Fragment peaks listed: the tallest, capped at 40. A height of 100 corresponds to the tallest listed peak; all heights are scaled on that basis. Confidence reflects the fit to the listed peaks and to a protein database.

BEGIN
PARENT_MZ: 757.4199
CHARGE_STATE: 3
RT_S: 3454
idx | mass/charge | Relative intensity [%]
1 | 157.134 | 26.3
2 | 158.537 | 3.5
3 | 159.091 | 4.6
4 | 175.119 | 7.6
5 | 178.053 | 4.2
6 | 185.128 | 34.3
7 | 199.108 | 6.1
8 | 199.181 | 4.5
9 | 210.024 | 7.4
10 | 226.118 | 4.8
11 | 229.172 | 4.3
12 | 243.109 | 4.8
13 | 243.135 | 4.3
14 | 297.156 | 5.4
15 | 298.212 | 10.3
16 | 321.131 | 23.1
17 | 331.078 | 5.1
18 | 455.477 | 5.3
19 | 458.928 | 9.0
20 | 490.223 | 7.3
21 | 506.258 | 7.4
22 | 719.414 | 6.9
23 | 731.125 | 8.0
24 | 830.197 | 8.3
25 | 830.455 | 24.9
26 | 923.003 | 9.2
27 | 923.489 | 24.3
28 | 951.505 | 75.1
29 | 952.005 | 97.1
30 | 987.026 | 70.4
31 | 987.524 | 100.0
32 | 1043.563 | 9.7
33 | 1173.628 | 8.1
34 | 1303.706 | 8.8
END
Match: ALIAGGGAPEIELALRLAEYSR, 90%
Modified residues: none; Elemental formula: C101H168N28O31; Theoretical neutral mass: 2269.2430 Da; Precursor error: -2.3 ppm; Share of listed intensity explained: 76%; Cleavages seen: 6 of 21; Observed mass: 2269.238 Da
Fragment assignments:
a2	157.13
y1	175.12
b2	185.13
int(GAP)	226.12
int(AGGG)	243.11
int(EI)	243.14
b3	298.21
y14^2	830.46
y17^2	923.00
y18^2	951.51
y18^2 M+1	952.01
y19^2	987.03
y19^2 M+1	987.52
y20^2	1043.56
y11-NH3	1303.71

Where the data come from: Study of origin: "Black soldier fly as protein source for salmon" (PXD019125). The sample derives from Salmo salar. Recorded for this sample: material: skin mucus; time: 7 weeks of feeding. Digestion of the proteins employed trypsin. Acquisition details: instrument Q Exactive, fragmentation HCD.